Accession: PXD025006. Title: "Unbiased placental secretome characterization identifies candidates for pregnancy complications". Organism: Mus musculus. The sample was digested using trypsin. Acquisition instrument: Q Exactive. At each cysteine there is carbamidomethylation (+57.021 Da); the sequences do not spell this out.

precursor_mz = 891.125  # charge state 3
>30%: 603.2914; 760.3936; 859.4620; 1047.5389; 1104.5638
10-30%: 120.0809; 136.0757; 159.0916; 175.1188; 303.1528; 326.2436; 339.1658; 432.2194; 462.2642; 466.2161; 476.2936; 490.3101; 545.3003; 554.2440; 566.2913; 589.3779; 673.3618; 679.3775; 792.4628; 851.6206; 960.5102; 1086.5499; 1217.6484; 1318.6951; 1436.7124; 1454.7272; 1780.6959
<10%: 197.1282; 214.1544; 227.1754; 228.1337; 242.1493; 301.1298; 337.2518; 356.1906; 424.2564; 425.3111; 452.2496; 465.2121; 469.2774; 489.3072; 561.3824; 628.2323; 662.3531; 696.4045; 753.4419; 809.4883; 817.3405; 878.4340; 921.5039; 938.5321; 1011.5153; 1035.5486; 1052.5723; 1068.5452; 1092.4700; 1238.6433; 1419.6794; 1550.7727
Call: QLNLNLLENWDTLGSTVSQLQER
Confidence: 99%
Runners-up: none in contention
Modified residues: none; Monoisotopic mass: 2670.3613 Da; Intensity explained: 67%; Cleavages seen: 19 of 22; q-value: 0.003; Protein match: Apolipoprotein A-I (Apoa1, Q00623); Location: 64-86; Peptide ends: one end was not made by the enzyme; Order taken from the database: Q1-L2, N5-L6, Q21-E22
Fragment annotation: {"W immonium": 159.09, "y1": 175.12, "a2": 214.15, "int. LL": 227.18, "int. LN": 228.13, "b2": 242.15, "int. NW": 301.13, "b3-NH3": 339.17, "b3": 356.19, "y3": 432.22, "b4-NH3": 452.25, "b4": 469.28, "y4": 545.30, "b5-NH3": 566.29, "y5": 673.36, "b6-NH3": 679.38, "b6": 696.40, "y6": 760.39, "b7-NH3": 792.46, "b7": 809.49, "y7": 859.46, "b8-NH3": 921.50, "b8": 938.53, "y8": 960.51, "b9-NH3": 1035.55, "y9": 1047.54, "b9": 1052.57, "y10-H2O": 1086.55, "y10": 1104.56, "y11": 1217.65, "b10": 1238.64, "y12": 1318.70, "b12-H2O": 1436.71, "b12": 1454.73, "b13-NH3": 1550.77}